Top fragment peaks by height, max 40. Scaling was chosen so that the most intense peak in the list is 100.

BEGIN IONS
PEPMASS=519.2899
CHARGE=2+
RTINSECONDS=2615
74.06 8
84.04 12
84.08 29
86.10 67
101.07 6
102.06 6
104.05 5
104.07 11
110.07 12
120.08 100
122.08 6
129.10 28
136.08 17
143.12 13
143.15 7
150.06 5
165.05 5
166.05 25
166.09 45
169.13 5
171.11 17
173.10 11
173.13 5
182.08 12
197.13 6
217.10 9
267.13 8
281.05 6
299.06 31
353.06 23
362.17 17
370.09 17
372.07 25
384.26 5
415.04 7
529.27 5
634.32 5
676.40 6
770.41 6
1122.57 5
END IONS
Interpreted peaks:
| m/z | ion |
|---|---|
| 74.06 | imm. T |
| 84.08 | imm. K-NH3 |
| 86.10 | imm. L/I |
| 102.06 | y1-CH4SO |
| 104.05 | imm. M |
| 136.08 | imm. Y |
| 166.05 | y1 |
| 362.17 | y3 |
| 676.40 | b6 |
Plausible peptides:
  LAKYTVPVM[+15.9949] (confidence 90%)
Chemical formula: C48H80N10O13S
Calculated mass: 1036.5627 Da
Mass error: +2.4 ppm
Measured neutral mass: 1036.565 Da

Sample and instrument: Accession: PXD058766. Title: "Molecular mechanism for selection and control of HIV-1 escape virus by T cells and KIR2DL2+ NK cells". Organisms in this study: Homo sapiens and Human immunodeficiency virus 1. Conditions of this sample: strain: CD4.221-C*12:02; material: B lymphoblastoid cells; treatment: HIV-1 NL4-3 PolV472A infection; genotype: virus Pol V472A mutant; time: 3 days post infection; extract: HLA class I peptides (W6/32 immunoprecipitation); fraction: odd fraction pool. Note that the peptides were measured with no protease digestion. For these measurements the instrument was Q Exactive HF.